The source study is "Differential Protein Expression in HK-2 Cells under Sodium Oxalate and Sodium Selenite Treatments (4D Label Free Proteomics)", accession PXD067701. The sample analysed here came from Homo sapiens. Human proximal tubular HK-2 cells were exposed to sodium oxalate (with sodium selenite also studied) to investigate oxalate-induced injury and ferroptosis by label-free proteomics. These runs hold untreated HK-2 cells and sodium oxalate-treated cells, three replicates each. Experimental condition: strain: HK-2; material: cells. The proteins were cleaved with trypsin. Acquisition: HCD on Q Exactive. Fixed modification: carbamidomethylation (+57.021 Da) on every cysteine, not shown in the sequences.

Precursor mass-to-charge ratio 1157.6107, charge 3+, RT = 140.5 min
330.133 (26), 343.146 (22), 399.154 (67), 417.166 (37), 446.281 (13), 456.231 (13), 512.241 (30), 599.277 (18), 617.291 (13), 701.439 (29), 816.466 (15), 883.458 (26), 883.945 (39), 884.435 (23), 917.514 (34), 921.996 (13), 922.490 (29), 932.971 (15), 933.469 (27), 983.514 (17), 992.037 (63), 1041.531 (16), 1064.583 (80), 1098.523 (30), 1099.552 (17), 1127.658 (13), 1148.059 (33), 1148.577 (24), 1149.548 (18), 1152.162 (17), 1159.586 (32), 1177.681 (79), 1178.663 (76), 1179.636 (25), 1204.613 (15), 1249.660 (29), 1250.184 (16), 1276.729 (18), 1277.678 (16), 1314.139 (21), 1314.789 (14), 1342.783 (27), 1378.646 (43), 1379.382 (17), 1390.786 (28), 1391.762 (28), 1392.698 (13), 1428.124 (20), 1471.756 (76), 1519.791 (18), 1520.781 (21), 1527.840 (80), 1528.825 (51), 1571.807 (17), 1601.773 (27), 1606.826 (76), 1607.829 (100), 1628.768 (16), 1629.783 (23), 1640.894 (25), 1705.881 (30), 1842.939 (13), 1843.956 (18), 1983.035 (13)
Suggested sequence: DDVSISVEEGKENILHVSENVIFTDVNSILR
Assignment confidence: high, 90%
Calculated monoisotopic mass: 3469.7577 Da | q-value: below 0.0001 | Protein: Bifunctional glutamate/proline--tRNA ligase (EPRS1, P07814) | Observed mass: 3469.810 Da
Peak assignments:
mz,ion
330.13,b3
399.15,b4-H2O
417.17,b4
512.24,b5-H2O
599.28,b6-H2O
617.29,b6
701.44,y6
816.47,y7
883.46,b16(2+)
917.51,y8
922.00,y16(2+)
922.49,y16(2+) isotope
932.97,b17(2+)
933.47,b17(2+) isotope
1064.58,y9
1177.68,y10
1276.73,y11
1390.79,y12
1527.84,y27(2+)
1606.83,y14
1607.83,y14 isotope